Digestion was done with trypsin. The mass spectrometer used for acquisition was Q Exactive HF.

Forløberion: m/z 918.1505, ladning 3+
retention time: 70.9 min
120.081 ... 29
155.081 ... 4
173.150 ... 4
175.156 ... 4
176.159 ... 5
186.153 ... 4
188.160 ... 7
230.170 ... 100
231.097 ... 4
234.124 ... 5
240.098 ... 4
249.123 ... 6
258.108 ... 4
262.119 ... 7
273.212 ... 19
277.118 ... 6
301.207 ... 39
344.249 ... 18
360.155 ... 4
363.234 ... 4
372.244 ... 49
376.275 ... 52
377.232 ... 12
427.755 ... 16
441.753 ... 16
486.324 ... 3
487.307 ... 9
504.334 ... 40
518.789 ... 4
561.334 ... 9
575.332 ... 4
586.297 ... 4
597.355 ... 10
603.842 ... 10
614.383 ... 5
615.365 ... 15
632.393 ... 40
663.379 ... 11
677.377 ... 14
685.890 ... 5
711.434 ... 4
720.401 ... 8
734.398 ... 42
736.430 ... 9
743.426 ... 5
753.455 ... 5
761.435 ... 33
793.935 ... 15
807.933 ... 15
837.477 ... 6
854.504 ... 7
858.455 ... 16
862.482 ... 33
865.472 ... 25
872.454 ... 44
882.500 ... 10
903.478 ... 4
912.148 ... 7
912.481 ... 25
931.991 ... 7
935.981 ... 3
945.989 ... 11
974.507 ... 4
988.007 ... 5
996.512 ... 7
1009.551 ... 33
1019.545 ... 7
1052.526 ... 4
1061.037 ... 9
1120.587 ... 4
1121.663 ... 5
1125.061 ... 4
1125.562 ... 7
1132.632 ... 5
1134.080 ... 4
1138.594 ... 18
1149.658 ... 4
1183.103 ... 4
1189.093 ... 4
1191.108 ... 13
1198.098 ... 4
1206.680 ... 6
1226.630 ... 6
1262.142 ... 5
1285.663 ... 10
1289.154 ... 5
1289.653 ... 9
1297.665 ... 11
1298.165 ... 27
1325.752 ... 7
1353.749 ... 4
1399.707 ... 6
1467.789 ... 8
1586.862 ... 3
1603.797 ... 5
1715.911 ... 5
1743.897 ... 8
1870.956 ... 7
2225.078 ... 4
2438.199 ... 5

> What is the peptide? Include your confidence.
1. (+229.16)-AAPQREPGLGFNFEFTEQQK(+229.16) [secure, 99%]

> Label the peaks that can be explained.
120.081 = F immonium, 155.081 = int. PG, 230.170 = whole tag, 231.097 = int. TE, 234.124 = int. FN-CO, 240.098 = int. EQ-H2O, 249.123 = int. FT, 258.108 = int. EQ, 262.119 = int. FN, 273.212 = a1, 277.118 = int. FE, 301.207 = b1, 344.249 = a2, 372.244 = b2, 376.275 = y1, 377.232 = b5²⁺, 441.753 = b6²⁺, 486.324 = y2-H2O, 487.307 = y2-NH3, 504.334 = y2, 518.789 = b8²⁺, 575.332 = b9²⁺, 586.297 = int. PGLGFN, 597.355 = b4, 603.842 = b10²⁺, 614.383 = y3-H2O, 615.365 = y3-NH3, 632.393 = y3, 677.377 = b11²⁺, 734.398 = b12²⁺, 736.430 = b5-NH3, 743.426 = y4-H2O, 753.455 = b5, 761.435 = y4, 807.933 = b13²⁺, 854.504 = a6, 862.482 = y5, 865.472 = b6-NH3, 872.454 = b14²⁺, 882.500 = b6, 912.148 = precursor-H2O³⁺, 912.481 = precursor-NH3³⁺, 935.981 = y14²⁺, 945.989 = b15²⁺, 988.007 = b16-NH3²⁺, 996.512 = b16²⁺, 1009.551 = y6, 1019.545 = b8-NH3, 1052.526 = b17-NH3²⁺, 1061.037 = b17²⁺, 1120.587 = y7-H2O, 1121.663 = a9, 1125.061 = b18²⁺, 1125.562 = b18²⁺+i, 1132.632 = b9-NH3, 1138.594 = y7, 1149.658 = b9, 1189.093 = b19²⁺, 1191.108 = y18²⁺, 1206.680 = b10, 1226.630 = y19²⁺, 1285.663 = y8, 1325.752 = a11, 1353.749 = b11, 1399.707 = y9, 1467.789 = b12, 1603.797 = y11, 1715.911 = a14, 1743.897 = b14, 1870.956 = y14

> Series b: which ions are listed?
b1, b2, b4, b5, b6, b8, b9, b10, b11, b12, b13, b14, b15, b16, b17, b18 and b19.

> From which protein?
Medium-chain specific acyl-CoA dehydrogenase, mitochondrial (ACADM, A0A3Q2H5D7), residues 32 to 51.

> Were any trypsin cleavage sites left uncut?
Missed after R5; count 1.